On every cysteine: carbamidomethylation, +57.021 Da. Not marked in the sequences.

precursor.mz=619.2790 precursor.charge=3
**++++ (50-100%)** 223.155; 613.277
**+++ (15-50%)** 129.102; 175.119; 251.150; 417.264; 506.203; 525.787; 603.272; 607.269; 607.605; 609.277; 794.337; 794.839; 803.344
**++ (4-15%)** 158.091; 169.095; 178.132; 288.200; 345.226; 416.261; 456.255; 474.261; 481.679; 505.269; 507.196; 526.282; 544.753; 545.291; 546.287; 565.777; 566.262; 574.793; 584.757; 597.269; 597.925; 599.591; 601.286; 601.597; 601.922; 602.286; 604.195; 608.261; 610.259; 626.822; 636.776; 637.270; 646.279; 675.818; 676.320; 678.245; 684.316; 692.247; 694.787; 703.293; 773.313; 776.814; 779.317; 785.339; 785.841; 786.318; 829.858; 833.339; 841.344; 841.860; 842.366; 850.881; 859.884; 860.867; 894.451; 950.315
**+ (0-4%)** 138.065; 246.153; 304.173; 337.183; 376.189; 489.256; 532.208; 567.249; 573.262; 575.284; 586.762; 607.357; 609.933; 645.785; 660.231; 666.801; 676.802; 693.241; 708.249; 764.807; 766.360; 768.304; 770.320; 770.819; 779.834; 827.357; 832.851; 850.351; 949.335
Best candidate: HIAEDSDRKYEEVAR plus a calcium ion in place of two protons (+37.947 Da), site not determined (0.90)
Protein match: Tropomyosin beta chain (TPM2, P07951)
Protein positions: 153-167
Fragment annotation: prec-H2O+++ = 613.277 | a(2) = 223.155 | y(1) = 175.119 | b(2) = 251.150 | y(13)++ = 803.344 | y(13)-NH3++ = 794.839 | y(13)-H2O++ = 794.337 | y(8)++ = 525.787 | y(9)++ = 602.286 | y(14)++ = 859.884 | y(14)-H2O++ = 850.881 | y(3) = 345.226 | y(4)-H2O = 456.255 | b(5) = 566.262 | y(7) = 894.451 | y(11)-NH3++ = 694.787 | y(4) = 474.261 | y(10)-H2O++ = 636.776 | b(8)++ = 481.679 | y(10)-NH3++ = 637.270 | y(11)++ = 703.293 | b(14)++ = 841.344 | y(1)-NH3 = 158.091 | b(14)-NH3++ = 832.851 | y(10)++ = 645.785 | y(6) = 766.360 | b(3)-H2O = 304.173 | y(2) = 246.153

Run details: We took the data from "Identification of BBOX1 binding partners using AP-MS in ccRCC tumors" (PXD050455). The material is from Homo sapiens. Experimental condition: material: cell-derived xenograft tumor; extract: HA-agarose immunoprecipitate, tryptic digest. Protease used: trypsin. The instrument was Q Exactive HF, and the fragmentation method was HCD.